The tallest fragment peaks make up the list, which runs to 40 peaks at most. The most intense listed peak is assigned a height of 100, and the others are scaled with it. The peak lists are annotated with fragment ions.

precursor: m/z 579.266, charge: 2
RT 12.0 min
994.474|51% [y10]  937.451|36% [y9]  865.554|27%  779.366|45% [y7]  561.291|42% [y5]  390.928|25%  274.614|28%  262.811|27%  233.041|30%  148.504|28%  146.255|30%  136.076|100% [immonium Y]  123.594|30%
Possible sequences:
1. YGGTSMGTIDR (highly likely, 90%)
PTMs: none; Chemical formula: C47H76N14O18S; Calculated mass: 1156.5183 Da; Intensity explained: 55%; Measured neutral mass: 1156.517 Da; Stretches of unproven order: G3-T4, S5-M6, G7-R11

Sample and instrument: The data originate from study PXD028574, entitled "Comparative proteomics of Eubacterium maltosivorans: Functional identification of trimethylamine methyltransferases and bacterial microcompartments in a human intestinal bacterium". Sample species: Eubacterium maltosivorans. Recorded for this sample: material: cells; medium: basal medium with 2.5 g/L peptone and 2.5 g/L yeast extract; time: late exponential phase. The enzyme used for digestion was trypsin. Recorded with HCD fragmentation (instrument: Orbitrap Exploris 480).